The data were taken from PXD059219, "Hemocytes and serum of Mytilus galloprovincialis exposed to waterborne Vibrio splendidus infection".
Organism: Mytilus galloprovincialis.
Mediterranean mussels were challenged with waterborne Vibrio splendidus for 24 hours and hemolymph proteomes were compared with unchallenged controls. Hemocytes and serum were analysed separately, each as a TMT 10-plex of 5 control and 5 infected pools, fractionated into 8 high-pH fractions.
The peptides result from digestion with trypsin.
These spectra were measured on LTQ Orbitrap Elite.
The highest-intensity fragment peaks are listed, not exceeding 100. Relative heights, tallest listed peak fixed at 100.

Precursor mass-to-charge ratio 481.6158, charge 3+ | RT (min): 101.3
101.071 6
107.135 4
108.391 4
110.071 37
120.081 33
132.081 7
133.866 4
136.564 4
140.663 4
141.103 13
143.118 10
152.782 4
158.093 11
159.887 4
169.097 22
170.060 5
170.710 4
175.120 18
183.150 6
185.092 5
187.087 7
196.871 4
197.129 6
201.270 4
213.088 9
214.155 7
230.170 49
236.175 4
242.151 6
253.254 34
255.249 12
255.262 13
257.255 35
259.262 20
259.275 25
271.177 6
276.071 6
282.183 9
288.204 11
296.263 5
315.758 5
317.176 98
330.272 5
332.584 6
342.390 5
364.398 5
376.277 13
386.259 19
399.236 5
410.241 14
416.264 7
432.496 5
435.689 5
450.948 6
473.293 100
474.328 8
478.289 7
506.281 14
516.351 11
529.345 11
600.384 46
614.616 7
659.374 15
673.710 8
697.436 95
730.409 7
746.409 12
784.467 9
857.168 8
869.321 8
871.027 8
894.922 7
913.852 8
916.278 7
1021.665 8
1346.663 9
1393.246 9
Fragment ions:
| m/z | ion |
|---|---|
| 175.120 | y1 +R |
| 288.204 | y2 +I |
| 416.264 | y3 +Q |
| 529.345 | y4 +L |
| 600.384 | y5 +A |
| 697.436 | y6 +P |
| 784.467 | y7 +S |
| 473.293 | b2 +DK(+229.16) |
| 659.374 | b3 +W |
| 746.409 | b4 +S |
| 158.093 | y1-NH3 |
| 271.177 | y2-NH3 |
| 399.236 | y3-NH3 |
| 282.183 | int PAL |
| 410.241 | int PALQ |
| 101.071 | Q immonium |
| 230.170 | whole tag |
Candidate: DK(+229.16)WSPALQIR
Estimated probability: 99%
Alternative assignments: -
Chemical formula: C63[13C]4H108N17[15N]O17; Error: +0.8 ppm; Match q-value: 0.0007